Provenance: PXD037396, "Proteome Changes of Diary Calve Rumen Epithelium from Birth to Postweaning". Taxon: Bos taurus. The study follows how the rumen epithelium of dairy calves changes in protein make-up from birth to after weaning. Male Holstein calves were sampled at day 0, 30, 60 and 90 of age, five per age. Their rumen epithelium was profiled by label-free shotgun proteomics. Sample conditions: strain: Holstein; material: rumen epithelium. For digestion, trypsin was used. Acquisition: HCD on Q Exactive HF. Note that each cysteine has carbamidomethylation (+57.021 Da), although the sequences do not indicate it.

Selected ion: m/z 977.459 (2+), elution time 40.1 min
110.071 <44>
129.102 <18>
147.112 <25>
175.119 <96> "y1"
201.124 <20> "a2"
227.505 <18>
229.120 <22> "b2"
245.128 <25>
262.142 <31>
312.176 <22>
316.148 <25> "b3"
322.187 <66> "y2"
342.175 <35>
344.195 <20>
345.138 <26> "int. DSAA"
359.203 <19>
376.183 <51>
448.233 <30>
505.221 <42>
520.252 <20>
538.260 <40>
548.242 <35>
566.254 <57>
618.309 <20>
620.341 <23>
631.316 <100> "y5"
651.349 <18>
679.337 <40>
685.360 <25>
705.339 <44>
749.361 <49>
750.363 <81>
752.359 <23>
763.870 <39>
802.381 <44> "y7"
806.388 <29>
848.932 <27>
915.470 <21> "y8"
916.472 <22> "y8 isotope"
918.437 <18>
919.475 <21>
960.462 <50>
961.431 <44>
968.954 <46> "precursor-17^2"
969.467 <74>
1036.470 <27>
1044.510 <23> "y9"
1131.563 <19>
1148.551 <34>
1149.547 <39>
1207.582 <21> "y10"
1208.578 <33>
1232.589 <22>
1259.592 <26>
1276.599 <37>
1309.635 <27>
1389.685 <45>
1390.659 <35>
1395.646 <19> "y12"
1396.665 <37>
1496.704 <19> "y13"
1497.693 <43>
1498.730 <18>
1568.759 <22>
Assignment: IDSAATSTYELGNPPDFR
Confidence: 0.99
Modified residues: none
Formula: C85H128N22O31
Bond coverage: 11 of 17
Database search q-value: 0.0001
From protein: Low molecular weight phosphotyrosine protein phosphatase (ACP1, H9GW34)
Protein positions: 365-382